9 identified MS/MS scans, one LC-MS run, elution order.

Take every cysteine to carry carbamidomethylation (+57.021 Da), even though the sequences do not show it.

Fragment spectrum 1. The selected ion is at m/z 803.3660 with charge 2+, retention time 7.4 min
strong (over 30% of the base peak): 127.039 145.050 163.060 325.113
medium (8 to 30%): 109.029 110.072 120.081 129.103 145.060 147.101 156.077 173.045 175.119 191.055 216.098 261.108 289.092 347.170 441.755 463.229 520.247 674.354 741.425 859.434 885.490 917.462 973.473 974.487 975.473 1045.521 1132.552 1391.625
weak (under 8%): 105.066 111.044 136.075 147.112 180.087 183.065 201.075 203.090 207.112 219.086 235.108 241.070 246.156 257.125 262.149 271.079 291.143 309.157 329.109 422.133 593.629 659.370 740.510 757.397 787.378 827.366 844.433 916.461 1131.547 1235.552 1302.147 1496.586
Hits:
1) SQDGSSAGGGGAGGAGGLSR (90%)
Modified residues: none
Molecular formula: C60H100N24O28
Monoisotopic mass: 1604.7139 Da
Mass error: +2.2 ppm
Cleavages seen: 8 of 19
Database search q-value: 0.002
Organism: Chlamydomonas reinhardtii
Assigned peaks:
175.119: y1
262.149: y2
674.354: y8
859.434: y11
916.461: y12
973.473: y13
1131.547: y15
216.098: b2
917.462: y12 M+1

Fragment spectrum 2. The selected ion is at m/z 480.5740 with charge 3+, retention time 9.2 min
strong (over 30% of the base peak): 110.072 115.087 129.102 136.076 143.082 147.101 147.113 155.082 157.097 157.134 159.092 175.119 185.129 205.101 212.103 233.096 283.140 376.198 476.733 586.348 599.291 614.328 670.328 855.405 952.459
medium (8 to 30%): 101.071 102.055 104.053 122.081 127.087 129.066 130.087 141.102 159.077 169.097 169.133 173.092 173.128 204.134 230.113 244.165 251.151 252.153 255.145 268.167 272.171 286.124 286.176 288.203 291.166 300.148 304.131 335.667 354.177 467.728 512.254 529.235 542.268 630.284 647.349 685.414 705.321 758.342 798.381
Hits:
1) LATMAPGGAAGGGHSGK (99%)
Modified residues: none
Molecular formula: C59H98N20O20S
Monoisotopic mass: 1438.6987 Da
Mass error: +1.0 ppm
Cleavages seen: 12 of 16
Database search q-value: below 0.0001
Organism: Chlamydomonas reinhardtii
Assigned peaks:
147.113: y1
204.134: y2
291.166: y3
542.268: y6
599.291: y7
300.148: y7^2
670.328: y8
335.667: y8^2
798.381: y10
855.405: y11
952.459: y12
476.733: y12^2
512.254: y13^2
185.129: b2
286.176: b3
129.102: y1-H2O
130.087: y1-NH3
467.728: y12-H2O^2
268.167: b3-H2O
157.134: a2
101.071: int(GA-CO)
115.087: int(AA-CO)
127.087: int(PG-CO)
129.066: int(GA)
141.102: int(AP-CO)
143.082: int(AA)
155.082: int(PG)
169.097: int(AP)
173.092: int(AT)
205.101: int(TM-CO)
212.103: int(PGG)
233.096: int(TM)
283.140: int(APGG)
286.124: int(ATM-H2O)
304.131: int(ATM)
354.177: int(PGGAA)
104.053: imm M
110.072: imm H

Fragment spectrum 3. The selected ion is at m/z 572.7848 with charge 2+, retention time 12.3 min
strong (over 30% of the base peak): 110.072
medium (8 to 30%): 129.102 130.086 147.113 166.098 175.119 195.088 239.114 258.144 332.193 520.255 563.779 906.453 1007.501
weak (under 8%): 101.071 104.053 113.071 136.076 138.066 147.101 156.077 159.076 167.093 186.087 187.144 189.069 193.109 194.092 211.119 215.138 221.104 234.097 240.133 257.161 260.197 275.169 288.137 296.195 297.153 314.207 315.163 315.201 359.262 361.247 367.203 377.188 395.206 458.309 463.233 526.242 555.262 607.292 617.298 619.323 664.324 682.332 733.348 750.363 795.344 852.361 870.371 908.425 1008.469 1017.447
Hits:
1) HTGVMVGMGQK (99%)
Modified residues: none
Molecular formula: C47H81N15O14S2
Monoisotopic mass: 1143.5529 Da
Mass error: +1.9 ppm
Cleavages seen: 9 of 10
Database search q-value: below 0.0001
Organism: Chlamydomonas reinhardtii
Assigned peaks:
147.113: y1
275.169: y2
332.193: y3
463.233: y4
520.255: y5
619.323: y6
750.363: y7
906.453: y9
1007.501: y10
239.114: b2
395.206: b4
526.242: b5
682.332: b7
129.102: y1-H2O
130.086: y1-NH3
257.161: y2-H2O
258.144: y2-NH3
315.163: y3-NH3
221.104: b2-H2O
664.324: b7-H2O
211.119: a2
563.779: parent-H2O^2
159.076: int(TG)
186.087: int(GQ)
189.069: int(GM)
288.137: int(GVM)
101.071: imm Q
104.053: imm M
110.072: imm H

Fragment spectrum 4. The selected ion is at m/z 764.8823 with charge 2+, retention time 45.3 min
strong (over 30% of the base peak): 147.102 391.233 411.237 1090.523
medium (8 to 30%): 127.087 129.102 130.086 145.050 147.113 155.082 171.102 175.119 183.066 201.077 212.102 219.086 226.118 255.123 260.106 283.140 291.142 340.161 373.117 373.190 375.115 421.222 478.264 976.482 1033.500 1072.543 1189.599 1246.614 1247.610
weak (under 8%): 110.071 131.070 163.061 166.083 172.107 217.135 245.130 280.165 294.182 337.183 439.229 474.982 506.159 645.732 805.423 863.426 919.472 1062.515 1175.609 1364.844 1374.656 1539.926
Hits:
1) GPAGGVGGGGGGGGGVSPFK (99%)
Modified residues: none
Molecular formula: C65H101N21O22
Monoisotopic mass: 1527.7430 Da
Mass error: +4.6 ppm
Cleavages seen: 13 of 19
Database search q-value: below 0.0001
Organism: Chlamydomonas reinhardtii
Assigned peaks:
147.113: y1
294.182: y2
391.233: y3
478.264: y4
805.423: y9
919.472: y11
976.482: y12
1033.500: y13
1090.523: y14
1189.599: y15
1246.614: y16
1374.656: y18
155.082: b2
226.118: b3
283.140: b4
340.161: b5
439.229: b6
129.102: y1-H2O
130.086: y1-NH3
421.222: b6-H2O
127.087: a2
411.237: a6
217.135: int(PF-CO)
245.130: int(PF)
1247.610: y16 M+1

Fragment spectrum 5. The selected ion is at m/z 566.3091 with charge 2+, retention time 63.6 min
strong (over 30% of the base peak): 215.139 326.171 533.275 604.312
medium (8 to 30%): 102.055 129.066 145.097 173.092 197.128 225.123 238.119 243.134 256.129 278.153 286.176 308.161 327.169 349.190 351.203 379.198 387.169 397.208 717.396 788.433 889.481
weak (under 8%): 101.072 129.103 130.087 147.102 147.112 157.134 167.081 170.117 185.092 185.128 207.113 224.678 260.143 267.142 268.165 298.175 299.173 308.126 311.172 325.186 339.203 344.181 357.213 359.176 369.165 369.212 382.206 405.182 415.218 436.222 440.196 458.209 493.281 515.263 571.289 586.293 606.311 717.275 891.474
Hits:
1) EITALAPSAMK (99%)
Modified residues: none
Molecular formula: C49H86N12O16S
Monoisotopic mass: 1130.6005 Da
Mass error: +2.7 ppm
Cleavages seen: 9 of 10
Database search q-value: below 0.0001
Organism: Chlamydomonas reinhardtii
Assigned peaks:
147.112: y1
278.153: y2
349.190: y3
436.222: y4
533.275: y5
267.142: y5^2
604.312: y6
717.396: y7
788.433: y8
889.481: y9
243.134: b2
344.181: b3
415.218: b4
129.103: y1-H2O
130.087: y1-NH3
260.143: y2-H2O
515.263: y5-H2O
225.123: b2-H2O
326.171: b3-H2O
397.208: b4-H2O
102.055: a1
215.139: a2
145.097: int(TA-CO)
157.134: int(AL-CO)
167.081: int(PS-H2O)
173.092: int(TA)
185.092: int(PS)
185.128: int(AL)
238.119: int(APS-H2O)
256.129: int(APS)
268.165: int(ITA-H2O)
286.176: int(ITA)
327.169: int(APSA)
357.213: int(TALA)
369.212: int(LAPS)
387.169: int(PSAM)

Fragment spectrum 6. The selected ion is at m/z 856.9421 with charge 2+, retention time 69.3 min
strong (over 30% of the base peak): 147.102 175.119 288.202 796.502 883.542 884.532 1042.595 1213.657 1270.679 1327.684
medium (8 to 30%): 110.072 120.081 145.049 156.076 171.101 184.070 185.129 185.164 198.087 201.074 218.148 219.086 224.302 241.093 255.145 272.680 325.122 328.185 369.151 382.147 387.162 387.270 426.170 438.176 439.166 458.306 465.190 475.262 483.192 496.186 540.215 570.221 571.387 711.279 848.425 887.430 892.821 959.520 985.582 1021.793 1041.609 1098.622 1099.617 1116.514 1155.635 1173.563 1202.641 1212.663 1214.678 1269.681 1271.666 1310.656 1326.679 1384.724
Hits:
1) TGGGGGGGGGGGTSPGALAVLR (99%)
Modified residues: none
Molecular formula: C69H117N25O26
Monoisotopic mass: 1711.8602 Da
Mass error: +5.5 ppm
Cleavages seen: 13 of 21
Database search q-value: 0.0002
Organism: Chlamydomonas reinhardtii
Assigned peaks:
175.119: y1
288.202: y2
387.270: y3
458.306: y4
571.387: y5
796.502: y8
883.542: y9
1041.609: y11
1098.622: y12
1155.635: y13
1212.663: y14
1269.681: y15
387.162: b6
198.087: b3-H2O
369.151: b6-H2O
426.170: b7-H2O
483.192: b8-H2O
540.215: b9-H2O
711.279: b12-H2O
848.425: parent-NH3^2
185.129: int(AL)
1099.617: y12 M+1

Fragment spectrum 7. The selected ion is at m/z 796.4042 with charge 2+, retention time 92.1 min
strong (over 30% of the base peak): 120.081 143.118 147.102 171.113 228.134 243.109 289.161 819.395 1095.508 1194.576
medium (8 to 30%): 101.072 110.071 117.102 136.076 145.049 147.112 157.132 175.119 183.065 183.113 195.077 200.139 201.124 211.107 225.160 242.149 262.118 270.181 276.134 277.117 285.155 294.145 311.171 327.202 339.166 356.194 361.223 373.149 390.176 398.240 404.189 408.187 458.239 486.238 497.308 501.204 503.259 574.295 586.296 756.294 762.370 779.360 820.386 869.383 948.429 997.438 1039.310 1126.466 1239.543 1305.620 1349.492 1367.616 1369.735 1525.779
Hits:
1) AVVQVFEGTSGIDNR (90%)
Modified residues: none
Molecular formula: C68H110N20O24
Monoisotopic mass: 1590.8002 Da
Mass error: -4.0 ppm
Cleavages seen: 11 of 14
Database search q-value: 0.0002
Organism: Chlamydomonas reinhardtii
Assigned peaks:
175.119: y1
289.161: y2
404.189: y3
574.295: y5
762.370: y7
819.395: y8
948.429: y9
1095.508: y10
1194.576: y11
171.113: b2
270.181: b3
398.240: b4
497.308: b5
143.118: a2
327.202: int(VVQ)
101.072: imm Q
120.081: imm F

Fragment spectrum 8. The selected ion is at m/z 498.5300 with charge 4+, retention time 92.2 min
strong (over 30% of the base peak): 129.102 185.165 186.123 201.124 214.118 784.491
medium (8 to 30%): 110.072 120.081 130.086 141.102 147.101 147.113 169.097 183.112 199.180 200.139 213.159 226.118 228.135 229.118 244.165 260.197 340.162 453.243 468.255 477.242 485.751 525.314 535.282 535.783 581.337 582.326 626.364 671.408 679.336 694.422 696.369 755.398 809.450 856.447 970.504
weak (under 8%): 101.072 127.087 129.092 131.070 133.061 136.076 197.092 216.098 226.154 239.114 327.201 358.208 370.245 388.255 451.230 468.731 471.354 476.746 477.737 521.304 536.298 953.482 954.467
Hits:
1) DIKPQNLLVNTETHQLK (99%)
Modified residues: none
Molecular formula: C87H147N25O28
Monoisotopic mass: 1990.0847 Da
Mass error: +3.1 ppm
Cleavages seen: 13 of 16
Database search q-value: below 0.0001
Assigned peaks:
147.113: y1
260.197: y2
388.255: y3
525.314: y4
626.364: y5
755.398: y6
856.447: y7
970.504: y8
485.751: y8^2
535.282: y9^2
229.118: b2
582.326: b5
696.369: b6
809.450: b7
129.102: y1-H2O
130.086: y1-NH3
370.245: y3-H2O
953.482: y8-NH3
476.746: y8-H2O^2
477.242: y8-NH3^2
679.336: b6-NH3
201.124: a2
340.162: int(PQN)
453.243: int(PQNL)
468.255: int(KPQN)
101.072: imm Q
110.072: imm H
535.783: y9^2 M+1
Probably mixed in: NVISLLNPK, 2+, precursor 499.31. Ions: b2 214.118, y2 244.165, b3 327.201, y3 358.208, y6 671.408, y7 784.491

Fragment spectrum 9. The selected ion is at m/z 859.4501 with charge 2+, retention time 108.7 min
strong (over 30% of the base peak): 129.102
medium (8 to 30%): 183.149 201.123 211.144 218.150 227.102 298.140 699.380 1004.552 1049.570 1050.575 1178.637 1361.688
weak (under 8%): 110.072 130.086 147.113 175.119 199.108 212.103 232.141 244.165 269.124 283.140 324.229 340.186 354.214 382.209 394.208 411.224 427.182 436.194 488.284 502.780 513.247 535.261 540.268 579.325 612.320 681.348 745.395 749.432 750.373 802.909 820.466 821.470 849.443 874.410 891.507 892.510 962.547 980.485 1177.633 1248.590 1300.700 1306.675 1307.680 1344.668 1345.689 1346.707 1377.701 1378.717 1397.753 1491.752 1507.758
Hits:
1) DIKPGNIMVFDNGVAK (98%)
Modified residues: none
Molecular formula: C76H124N20O23S
Monoisotopic mass: 1716.8869 Da
Mass error: -0.7 ppm
Cleavages seen: 9 of 15
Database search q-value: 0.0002
Organism: Chlamydomonas reinhardtii
Assigned peaks:
147.113: y1
218.150: y2
488.284: y5
750.373: y7
849.443: y8
980.485: y9
1361.688: y13
681.348: y13^2
745.395: y14^2
1344.668: b12
129.102: y1-H2O
130.086: y1-NH3
340.186: b3-NH3
201.123: a2
Probably mixed in: LPEAEQSAAAAVALYGR, 2+, precursor 858.95. Ions: y1 175.119, b2 211.144, y2 232.141, b4 411.224, b5 540.268, y5 579.325, y7 749.432, y8 820.466, y9 891.507, y10 962.547, y11 1049.570, y12 1177.633, y13 1306.675

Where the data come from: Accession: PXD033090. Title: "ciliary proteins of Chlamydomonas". The origin of the sample is Chlamydomonas reinhardtii. Cilia isolated by pH shock deciliation and sucrose gradient; RIPA lysis, acetone precipitation, reduction/alkylation, trypsin digestion in SDC; nano-LC C18 (EASY-nLC1200) on Q Exactive HF-X, DDA top 20 HCD; label-free quantification. Conditions of this sample: strain: 21gr (CC-1690, mt+); genotype: wild type; material: cilia. Proteins were proteolysed with trypsin. Fragmentation = HCD.